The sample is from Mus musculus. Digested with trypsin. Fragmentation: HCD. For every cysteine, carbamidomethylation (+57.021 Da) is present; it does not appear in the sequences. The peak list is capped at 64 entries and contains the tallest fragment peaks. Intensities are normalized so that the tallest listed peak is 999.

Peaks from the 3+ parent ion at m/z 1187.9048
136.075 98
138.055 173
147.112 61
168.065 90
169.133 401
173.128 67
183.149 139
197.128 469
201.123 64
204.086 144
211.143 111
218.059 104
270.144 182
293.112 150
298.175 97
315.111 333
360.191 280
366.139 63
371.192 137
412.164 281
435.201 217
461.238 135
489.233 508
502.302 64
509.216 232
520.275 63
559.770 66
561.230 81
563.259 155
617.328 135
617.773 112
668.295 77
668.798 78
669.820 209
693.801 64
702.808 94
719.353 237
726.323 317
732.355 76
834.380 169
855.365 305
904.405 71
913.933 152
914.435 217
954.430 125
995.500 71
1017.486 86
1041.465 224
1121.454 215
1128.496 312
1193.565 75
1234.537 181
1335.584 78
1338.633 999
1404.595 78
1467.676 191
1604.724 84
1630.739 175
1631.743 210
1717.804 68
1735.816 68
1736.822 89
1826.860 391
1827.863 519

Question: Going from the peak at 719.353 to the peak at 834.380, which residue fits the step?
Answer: Peak-to-peak difference 115.027; matches aspartate (D), residue mass 115.027.

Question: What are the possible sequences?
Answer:
1. CGPPPPIDN(deam)GDITSLSLPVYEPLSSVEYQCQK (confidence 0.85)

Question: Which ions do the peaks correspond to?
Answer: y1 = 147.112; y3 = 435.201; y4 = 563.259; y5 = 726.323; y6 = 855.365; y7 = 954.430; y8 = 1041.465; y9 = 1128.496; y11 = 1338.633; y11^2 = 669.820; y12 = 1467.676; y13 = 1630.739; y15 = 1826.860; y15^2 = 913.933; b2 = 218.059; b3 = 315.111; b4 = 412.164; b5 = 509.216; b7 = 719.353; b8 = 834.380; b11 = 1121.454; b12 = 1234.537; b13 = 1335.584; b17 = 1735.816; b14-18 = 1404.595; b16-18 = 1604.724; b17-18 = 1717.804; int PV-28 = 169.133; int SL-28 = 173.128; int PI-28 = 183.149; int PV = 197.128; int SL = 201.123; int PI = 211.143; int YE = 293.112; int SLP = 298.175; int PVY = 360.191; int PVYE = 489.233; int PPPPI = 502.302; int PPPID = 520.275; int PPPPID = 617.328; Imm-Y = 136.075; y15^2+i = 914.435; y13+i = 1631.743; b17+i = 1736.822; y15+i = 1827.863